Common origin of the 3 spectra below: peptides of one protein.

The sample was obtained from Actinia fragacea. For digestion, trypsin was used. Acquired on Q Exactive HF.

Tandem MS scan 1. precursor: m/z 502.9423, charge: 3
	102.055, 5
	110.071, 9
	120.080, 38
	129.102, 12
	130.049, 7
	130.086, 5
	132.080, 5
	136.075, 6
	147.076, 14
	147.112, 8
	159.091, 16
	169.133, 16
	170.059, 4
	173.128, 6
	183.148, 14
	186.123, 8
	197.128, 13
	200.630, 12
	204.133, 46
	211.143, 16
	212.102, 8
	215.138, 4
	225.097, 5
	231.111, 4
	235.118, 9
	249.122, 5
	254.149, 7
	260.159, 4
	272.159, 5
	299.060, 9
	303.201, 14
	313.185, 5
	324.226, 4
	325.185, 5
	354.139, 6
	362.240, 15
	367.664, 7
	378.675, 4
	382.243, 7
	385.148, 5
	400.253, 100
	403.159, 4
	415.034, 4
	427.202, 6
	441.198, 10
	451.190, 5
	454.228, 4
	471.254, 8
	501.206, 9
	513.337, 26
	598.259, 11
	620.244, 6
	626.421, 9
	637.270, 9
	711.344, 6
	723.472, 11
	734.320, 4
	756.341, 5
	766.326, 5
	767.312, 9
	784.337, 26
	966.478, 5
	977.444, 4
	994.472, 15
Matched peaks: y1 +K 147.112, y2 +G 204.133, y3 +V 303.201, y4 +P 400.253, y4(2+) 200.630, y5 +I 513.337, y6 +L 626.421, y7 +P 723.472, y7(2+) 362.240, b5 637.270, b6 +F 784.337, b7(2+) +P 441.198, b8 +L 994.472, y1-H2O 129.102, y1-NH3 130.086, y2-H2O 186.123, y4-H2O 382.243, b6-H2O 766.326, a6 756.341, a8 966.478, internal PV-CO 169.133, internal PL-CO 183.148, internal PV 197.128, internal PL 211.143, internal HS 225.097, internal PH 235.118, internal PVG 254.149, internal PLI 324.226, internal HSE 354.139, internal PHSE 451.190, internal HSEF 501.206, internal PHSEF 598.259, immonium E 102.055, immonium H 110.071, immonium F 120.080, immonium W 159.091
Interpretation: WPHSEFPLIPVGK 99%

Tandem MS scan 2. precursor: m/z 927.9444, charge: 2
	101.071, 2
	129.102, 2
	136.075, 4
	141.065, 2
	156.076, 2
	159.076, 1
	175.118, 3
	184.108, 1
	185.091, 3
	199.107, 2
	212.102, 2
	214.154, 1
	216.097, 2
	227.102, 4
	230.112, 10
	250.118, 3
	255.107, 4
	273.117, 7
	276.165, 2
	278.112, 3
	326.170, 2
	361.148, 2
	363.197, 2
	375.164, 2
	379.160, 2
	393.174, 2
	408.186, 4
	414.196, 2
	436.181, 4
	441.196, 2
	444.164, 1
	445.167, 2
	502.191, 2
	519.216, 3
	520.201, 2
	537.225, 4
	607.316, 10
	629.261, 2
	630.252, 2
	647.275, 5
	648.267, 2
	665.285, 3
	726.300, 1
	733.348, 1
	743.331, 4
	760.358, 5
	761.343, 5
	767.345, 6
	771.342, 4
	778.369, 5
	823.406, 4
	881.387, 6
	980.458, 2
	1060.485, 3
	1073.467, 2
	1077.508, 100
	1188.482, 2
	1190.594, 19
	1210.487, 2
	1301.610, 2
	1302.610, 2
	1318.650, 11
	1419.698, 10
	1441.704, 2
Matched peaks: y1 +R 175.118, y2 +T 276.165, y3 +S 363.197, y5 +PF 607.316, y6 +C[Carbamidomethyl] 767.345, y7 +N 881.387, y8 +V 980.458, y9 +P 1077.508, y10 +L 1190.594, y11 +Q 1318.650, y12 +T 1419.698, b2 +GT 159.076, b3 +N 273.117, b4 +Y 436.181, b5 +T 537.225, b6 +Q 665.285, b7 +L 778.369, y9-NH3 1060.485, b2-H2O 141.065, b3-H2O 255.107, b5-H2O 519.216, b5-NH3 520.201, b6-H2O 647.275, b7-H2O 760.358, b7-NH3 761.343, a4 408.186, internal TQ-H2O 212.102, internal TN 216.097, internal TQ 230.112, internal NY-CO 250.118, internal NY 278.112, internal TNY-H2O 361.148, internal YTQ-H2O 375.164, internal TNY 379.160, internal YTQ 393.174, immonium Q 101.071, immonium Y 136.075
Interpretation: GTNYTQLPVNC[Carbamidomethyl]PFSTR 99%

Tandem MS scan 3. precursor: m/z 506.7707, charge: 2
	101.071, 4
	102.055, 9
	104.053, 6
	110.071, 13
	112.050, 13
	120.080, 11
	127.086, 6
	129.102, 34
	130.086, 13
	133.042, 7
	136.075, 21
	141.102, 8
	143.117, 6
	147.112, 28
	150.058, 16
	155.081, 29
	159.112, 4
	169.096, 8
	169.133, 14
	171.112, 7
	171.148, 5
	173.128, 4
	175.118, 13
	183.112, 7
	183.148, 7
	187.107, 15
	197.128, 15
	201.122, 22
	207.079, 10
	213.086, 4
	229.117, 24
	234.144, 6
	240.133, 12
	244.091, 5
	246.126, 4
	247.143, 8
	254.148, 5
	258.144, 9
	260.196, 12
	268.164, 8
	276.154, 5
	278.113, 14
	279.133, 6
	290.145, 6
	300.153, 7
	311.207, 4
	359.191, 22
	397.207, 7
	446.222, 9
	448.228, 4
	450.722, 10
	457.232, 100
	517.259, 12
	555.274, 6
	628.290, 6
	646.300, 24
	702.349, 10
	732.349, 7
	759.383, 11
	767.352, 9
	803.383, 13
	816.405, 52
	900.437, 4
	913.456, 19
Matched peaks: y1 +K 147.112, y3 +PD 359.191, y4 +S 446.222, y5 +A 517.259, y6 +E 646.300, y7 +I 759.383, y8 +G 816.405, y9 +P 913.456, y9(2+) 457.232, b2 +VP 197.128, b3 +G 254.148, y1-H2O 129.102, y1-NH3 130.086, y6-H2O 628.290, y9-H2O(2+) 448.228, a2 169.133, internal PG-CO 127.086, internal GI-CO 143.117, internal PG 155.081, internal GI 171.112, internal PD 213.086, internal PGI 268.164, internal GIE 300.153, internal PGIE 397.207, internal PGIEAS 555.274, immonium E 102.055
Interpretation: VPGIEASPDK 99%

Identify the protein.
Catalase (LOC116300772, A0A6P8IFP3, Actinia tenebrosa).

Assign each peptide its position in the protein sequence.
WPHSEFPLIPVGK (300-312), VPGIEASPDK (337-346), GTNYTQLPVNCPFSTR (364-379).

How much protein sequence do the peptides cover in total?
39 out of 509 residues (8%).